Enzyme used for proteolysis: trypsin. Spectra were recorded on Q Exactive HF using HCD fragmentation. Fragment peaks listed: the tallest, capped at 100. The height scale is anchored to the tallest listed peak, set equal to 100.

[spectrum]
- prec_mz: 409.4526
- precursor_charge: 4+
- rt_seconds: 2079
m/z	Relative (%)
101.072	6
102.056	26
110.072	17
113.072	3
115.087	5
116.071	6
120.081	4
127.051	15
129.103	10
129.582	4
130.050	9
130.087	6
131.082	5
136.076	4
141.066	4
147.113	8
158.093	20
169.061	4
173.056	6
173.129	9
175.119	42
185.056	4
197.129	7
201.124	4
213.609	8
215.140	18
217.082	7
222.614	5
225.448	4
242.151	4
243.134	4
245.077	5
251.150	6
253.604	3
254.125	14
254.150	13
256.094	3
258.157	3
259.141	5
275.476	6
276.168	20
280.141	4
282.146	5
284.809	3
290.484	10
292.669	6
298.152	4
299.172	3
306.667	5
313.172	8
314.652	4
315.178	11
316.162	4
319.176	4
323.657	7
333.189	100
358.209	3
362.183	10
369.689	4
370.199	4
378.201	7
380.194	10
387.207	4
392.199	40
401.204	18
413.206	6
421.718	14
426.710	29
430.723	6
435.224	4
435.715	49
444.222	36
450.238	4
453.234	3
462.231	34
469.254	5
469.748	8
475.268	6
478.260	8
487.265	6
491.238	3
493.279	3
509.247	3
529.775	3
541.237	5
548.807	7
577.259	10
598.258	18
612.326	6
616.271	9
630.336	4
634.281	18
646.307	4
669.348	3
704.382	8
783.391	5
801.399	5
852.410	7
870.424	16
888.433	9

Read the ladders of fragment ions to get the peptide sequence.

The precursor has m/z 409.4526 and charge 4+, which gives a neutral mass of 1633.781 Da.

Here is the y series, read from the C-terminus and starting from water plus a proton (19.018):
y1 175.119: +156.101 = R
y2 276.168: +101.049 = T
y3 333.189: +57.021 = G
y4 462.231: +129.042 = E
y5 577.259: +115.028 = D
y6 634.281: +57.022 = G
Spacing between the final y ion and MH+: 1000.51 = a gap that this step does not resolve

The b ladder begins at 1.007 (a proton) and is read from the N-terminus:
b2 243.134: +242.127 = possibly E + L/I, or K + N
b3 380.194: +137.060 = H
b4 493.279: +113.085 = L/I
b5 630.336: +137.057 = H
b7 801.399: +171.063 = possibly G + N
b8 888.433: +87.034 = S

Joining the ladders at b 888.433 and y 634.281: 113.08 = L/I

That gives [242.127 Da]HLH[171.063 Da]SLGDEGTR; these steps do not settle the rest. Mass does not tell L from I, so L stands for either.

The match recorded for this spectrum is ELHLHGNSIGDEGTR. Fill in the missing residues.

EL weighs 242.127, for the gap of 242.127.
GN weighs 171.064, for the gap of 171.063.
The peptide's calculated mass is 1633.781 Da.

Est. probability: 99%
Interpreted peaks: {"102.056": "a1", "110.072": "immonium H", "129.582": "y2-18^2", "158.093": "y1-17", "173.056": "int. GD", "173.129": "int. SI-28", "175.119": "y1", "201.124": "int. SI", "215.140": "a2", "217.082": "int. DE-28", "222.614": "y4-18^2", "243.134": "b2", "245.077": "int. DE", "251.150": "int. LH", "258.157": "y2-18", "259.141": "y2-17", "276.168": "y2", "306.667": "b5-18^2", "315.178": "y3-18", "316.162": "y3-17", "333.189": "y3", "362.183": "b3-18", "380.194": "b3", "392.199": "b7-18^2", "401.204": "b7^2", "435.715": "b8-18^2", "444.222": "y4-18", "462.231": "y4", "475.268": "b4-18", "493.279": "b4", "529.775": "b10^2", "577.259": "y5", "612.326": "b5-18", "616.271": "y6-18", "630.336": "b5", "634.281": "y6", "669.348": "b6-18", "783.391": "b7-18", "801.399": "b7", "870.424": "b8-18", "888.433": "b8"}